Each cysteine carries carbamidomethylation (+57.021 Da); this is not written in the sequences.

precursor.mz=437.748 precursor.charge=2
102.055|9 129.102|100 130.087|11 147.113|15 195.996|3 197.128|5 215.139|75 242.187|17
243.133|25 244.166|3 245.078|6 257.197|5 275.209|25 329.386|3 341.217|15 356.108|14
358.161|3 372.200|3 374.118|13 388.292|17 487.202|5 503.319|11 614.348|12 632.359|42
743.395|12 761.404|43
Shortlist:
- LEEDLKK	confident, 99%
PTMs: none | Formula: C38H67N9O14 | Theoretical neutral mass: 873.4807 Da | Explained intensity: 94% | Backbone bonds with an ion: 6 of 6 | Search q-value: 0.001 | Neutral mass: 873.481 Da
Ions assigned:
102.055|9(immonium E) 129.102|100(y1-H2O+) 130.087|11(y1-NH3+) 147.113|15(y1+) 195.996|3(unknown) 197.128|5(unknown) 215.139|75(a2+) 242.187|17(int LK)
243.133|25(b2+) 244.166|3(unknown) 245.078|6(int ED) 257.197|5(y2-H2O+) 275.209|25(y2+) 329.386|3(unknown) 341.217|15(unknown) 356.108|14(int EED-H2O)
358.161|3(int EDL) 372.200|3(y6-H2O++) 374.118|13(int EED) 388.292|17(y3+) 487.202|5(b4+) 503.319|11(y4+) 614.348|12(y5-H2O+) 632.359|42(y5+)
743.395|12(y6-H2O+) 761.404|43(y6+)

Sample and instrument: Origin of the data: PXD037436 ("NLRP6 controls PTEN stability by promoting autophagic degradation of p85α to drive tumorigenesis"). Sample origin: Homo sapiens. Peptides were generated by digestion with trypsin. MS/MS on Q Exactive, fragmentation by HCD.